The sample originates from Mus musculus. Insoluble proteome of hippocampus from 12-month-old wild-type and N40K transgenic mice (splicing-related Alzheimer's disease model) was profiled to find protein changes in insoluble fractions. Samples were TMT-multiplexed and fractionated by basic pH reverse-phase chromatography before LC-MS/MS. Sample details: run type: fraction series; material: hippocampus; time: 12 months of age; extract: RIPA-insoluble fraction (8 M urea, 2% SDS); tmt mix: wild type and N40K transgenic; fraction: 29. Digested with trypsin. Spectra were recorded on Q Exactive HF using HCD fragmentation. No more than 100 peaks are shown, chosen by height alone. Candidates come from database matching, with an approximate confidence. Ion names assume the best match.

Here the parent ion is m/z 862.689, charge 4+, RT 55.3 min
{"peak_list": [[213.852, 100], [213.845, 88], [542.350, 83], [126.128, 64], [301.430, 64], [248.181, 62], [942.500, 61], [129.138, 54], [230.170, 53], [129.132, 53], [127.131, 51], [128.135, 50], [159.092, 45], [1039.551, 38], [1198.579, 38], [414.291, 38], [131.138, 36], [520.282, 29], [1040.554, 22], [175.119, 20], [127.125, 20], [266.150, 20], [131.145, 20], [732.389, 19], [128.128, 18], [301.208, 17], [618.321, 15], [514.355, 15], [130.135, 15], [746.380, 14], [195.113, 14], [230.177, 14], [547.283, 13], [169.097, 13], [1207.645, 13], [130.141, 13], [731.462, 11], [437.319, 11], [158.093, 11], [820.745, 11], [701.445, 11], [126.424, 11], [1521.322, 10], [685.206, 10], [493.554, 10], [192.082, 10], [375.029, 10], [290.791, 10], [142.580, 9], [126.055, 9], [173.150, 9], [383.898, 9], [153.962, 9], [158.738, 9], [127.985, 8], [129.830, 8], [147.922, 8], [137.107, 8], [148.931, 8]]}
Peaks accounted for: 126.128 is reporter ion; 127.125 is reporter ion; 127.131 is reporter ion; 128.128 is reporter ion; 128.135 is reporter ion; 129.132 is reporter ion; 129.138 is reporter ion; 130.135 is reporter ion; 130.141 is reporter ion; 131.138 is reporter ion; 131.145 is reporter ion; 158.093 is y1-NH3; 159.092 is Imm-W; 169.097 is internal PA; 175.119 is y1; 195.113 is internal PP; 230.170 is whole tag; 266.150 is internal PPA; 301.208 is b1; 414.291 is b2; 514.355 is a3; 520.282 is y10++; 542.350 is b3; 547.283 is y5; 618.321 is y6; 746.380 is y7; 942.500 is y9; 1039.551 is y10; 1040.554 is y10 13C; 1198.579 is b9; 1207.645 is y12
Best candidate: [+229.1629]-ALQPDEAEDWPGRPQSHPPAPPVQAPSTSR (fairly confident)
Modified residues: a TMT 6/10/11-plex tag on the N-terminus | Intensity explained: 63% | Bonds covered: 11 of 29 | Source protein: Proline-rich transmembrane protein 3 (Prrt3, Q6PE13) | Residues: 377-406 | Taxon: Mus musculus | Precursor neutral mass: 3446.727 Da | Stretches of unproven order: P4-D9, W10-P18, P19-A20, P22-V23, P26-S29